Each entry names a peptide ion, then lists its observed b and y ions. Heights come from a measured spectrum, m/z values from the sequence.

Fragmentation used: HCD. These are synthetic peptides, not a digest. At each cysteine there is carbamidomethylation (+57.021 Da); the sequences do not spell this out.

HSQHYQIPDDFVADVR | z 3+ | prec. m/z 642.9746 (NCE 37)
175.119	16 [y1];
225.098	5 [b2];
245.611	8 [b4^2];
274.187	100 [y2];
327.143	14 [b5^2];
353.157	10 [b3];
389.214	4 [y3];
391.172	54 [b6^2];
447.714	2 [b7^2];
460.251	9 [y4];
490.216	35 [b4];
517.251	3 [y9^2];
559.320	10 [y5];
611.268	2 [b10^2];
653.279	24 [b5];
706.388	23 [y6];
781.338	19 [b6];
821.415	18 [y7];
894.422	7 [b7];
895.429	2 [y15^2];
936.442	15 [y8];
1033.495	45 [y9];
1146.579	3 [y10]

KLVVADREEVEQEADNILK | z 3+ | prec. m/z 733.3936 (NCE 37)
147.113	82 [y1];
242.186	46 [b2];
260.197	100 [y2];
341.255	29 [b3];
373.281	18 [y3];
440.323	11 [b4];
487.324	36 [y4];
520.790	7 [b9^2];
570.325	7 [b10^2];
602.351	14 [y5];
634.846	14 [b11^2];
673.388	18 [y6];
698.875	18 [b12^2];
763.396	21 [b13^2];
786.897	11 [y13^2];
798.915	4 [b14^2];
802.430	14 [y7];
856.429	21 [b15^2];
879.929	18 [y15^2];
913.450	21 [b16^2];
929.463	39 [y16^2];
930.489	25 [y8];
969.992	4 [b17^2];
978.997	54 [y17^2];
1035.539	21 [y18^2];
1040.573	18 [b9];
1059.532	7 [y9];
1139.642	11 [b10];
1158.600	7 [y10];
1268.684	18 [b11]

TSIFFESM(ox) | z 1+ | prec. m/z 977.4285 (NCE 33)
166.053	34 [y1];
189.087	17 [b2];
253.085	100 [y2];
302.171	41 [b3];
382.128	10 [y3];
449.239	21 [b4];
529.196	25 [y4];
596.308	5 [b5];
676.265	9 [y5];
725.350	2 [b6];
789.349	2 [y6]

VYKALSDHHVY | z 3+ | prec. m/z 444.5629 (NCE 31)
182.081	100 [y1];
263.139	14 [b2];
278.137	7 [y4^2];
281.150	26 [y2];
335.651	2 [y5^2];
379.167	7 [y6^2];
391.234	3 [b3];
418.208	35 [y3];
457.740	4 [b8^2];
462.271	8 [b4];
471.227	16 [y8^2];
526.270	50 [b9^2];
535.275	56 [y9^2];
555.267	27 [y4];
575.355	3 [b5];
575.804	5 [b10^2];
616.807	36 [y10^2];
670.294	6 [y5];
757.326	24 [y6];
777.414	3 [b7];
870.410	17 [y7];
914.473	17 [b8];
941.448	42 [y8];
1051.532	3 [b9];
1069.542	2 [y9]

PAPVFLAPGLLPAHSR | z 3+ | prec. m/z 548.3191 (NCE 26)
169.097	15 [b2];
175.119	1 [y1];
262.151	2 [y2];
266.150	2 [b3];
284.154	35 [y5^2];
340.696	6 [y6^2];
365.218	5 [b4];
399.210	3 [y3];
425.748	4 [y8^2];
470.247	4 [y4];
474.275	50 [y9^2];
509.793	14 [y10^2];
512.287	9 [b5];
566.335	6 [y11^2];
567.300	100 [y5];
625.371	19 [b6];
639.870	17 [y12^2];
680.384	16 [y6];
689.404	3 [y13^2];
696.408	20 [b7];
737.930	19 [y14^2];
773.449	3 [y15^2];
793.461	3 [b8];
850.482	17 [b9];
947.542	31 [y9];
963.566	15 [b10];
1018.579	6 [y10];
1076.650	4 [b11]

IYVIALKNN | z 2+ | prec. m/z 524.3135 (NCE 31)
133.061	4 [y1];
247.104	7 [y2];
277.155	100 [b2];
336.706	3 [y6^2];
375.199	29 [y3];
376.223	25 [b3];
488.283	25 [y4];
559.320	40 [y5];
672.404	41 [y6];
771.472	35 [y7];
934.536	8 [y8]

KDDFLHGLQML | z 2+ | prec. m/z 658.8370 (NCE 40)
132.102	32 [y1];
244.129	21 [b2];
263.142	28 [y2];
359.156	18 [b3];
378.687	52 [b6^2];
391.201	5 [y3];
407.198	100 [b7^2];
463.740	22 [b8^2];
506.225	8 [b4];
527.769	17 [b9^2];
619.309	32 [b5];
698.365	12 [y6];
756.367	25 [b6];
813.389	27 [b7];
926.473	36 [b8];
958.518	2 [y8];
1054.532	12 [b9]

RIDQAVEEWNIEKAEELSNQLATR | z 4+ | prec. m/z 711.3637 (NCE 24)
175.119	8 [y1];
257.143	3 [b4^2];
276.167	20 [y2];
292.661	9 [b5^2];
294.677	4 [y5^2];
342.195	11 [b6^2];
347.204	63 [y3];
351.698	11 [y6^2];
385.219	4 [b3];
395.214	12 [y7^2];
406.717	9 [b7^2];
451.756	7 [y8^2];
460.288	62 [y4];
471.238	11 [b8^2];
513.278	11 [b4];
537.942	2 [b13^3];
561.621	3 [b14^3];
564.278	10 [b9^2];
584.315	46 [b5];
588.346	29 [y5];
604.636	2 [b15^3];
621.299	18 [b10^2];
647.650	5 [b16^3];
677.841	16 [b11^2];
680.365	4 [y12^2];
683.383	41 [b6];
702.389	53 [y6];
714.355	12 [b18^3];
742.362	5 [b12^2];
744.886	19 [y13^2];
752.369	4 [b19^3];
789.421	66 [y7];
795.056	23 [b20^3];
801.428	20 [y14^2];
806.410	7 [b13^2];
812.426	30 [b7];
832.750	5 [b21^3];
841.928	18 [b14^2];
858.450	38 [y15^2];
902.505	13 [y8];
906.450	31 [b15^2];
941.469	53 [b8];
951.489	23 [y16^2];
970.971	100 [b16^2];
1016.011	11 [y17^2];
1027.513	17 [b17^2];
1031.548	9 [y9];
1071.029	11 [b18^2];
1080.532	14 [y18^2];
1127.548	10 [b9];
1128.051	7 [b19^2];
1160.591	3 [y10];
1192.080	8 [b20^2];
1231.628	2 [y11];
1241.591	9 [b10];
1354.675	6 [b11];
1483.718	4 [b12]

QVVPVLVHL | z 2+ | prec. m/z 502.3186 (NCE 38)
132.102	2 [y1];
228.134	26 [b2];
269.161	100 [y2];
327.203	6 [b3];
339.221	14 [y6^2];
368.229	19 [y3];
481.313	16 [y4];
580.382	9 [y5];
677.434	20 [y6];
776.503	4 [y7]

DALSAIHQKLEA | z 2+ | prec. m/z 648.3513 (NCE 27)
187.071	42 [b2];
219.098	11 [y2];
300.155	37 [b3];
332.182	11 [y3];
387.187	21 [b4];
455.261	5 [y8^2];
458.225	21 [b5];
460.277	16 [y4];
482.764	11 [b9^2];
498.777	32 [y9^2];
539.306	47 [b10^2];
555.319	53 [y10^2];
571.309	16 [b6];
588.335	21 [y5];
590.838	16 [y11^2];
603.828	100 [b11^2];
708.367	16 [b7];
725.394	47 [y6];
836.426	11 [b8];
838.478	16 [y7];
909.515	16 [y8];
964.521	16 [b9];
996.547	32 [y9];
1077.605	11 [b10]

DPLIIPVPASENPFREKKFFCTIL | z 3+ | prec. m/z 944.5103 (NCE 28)
213.087	9 [b2];
326.171	100 [b3];
439.255	86 [b4];
506.264	1 [y4];
552.339	33 [b5];
653.333	1 [y5];
800.401	1 [y6];
888.470	2 [b16^2];
928.496	3 [y7];
1042.535	25 [y17^2];
1092.070	2 [y18^2];
1140.596	91 [y19^2];
1197.138	33 [y20^2];
1253.680	8 [y21^2]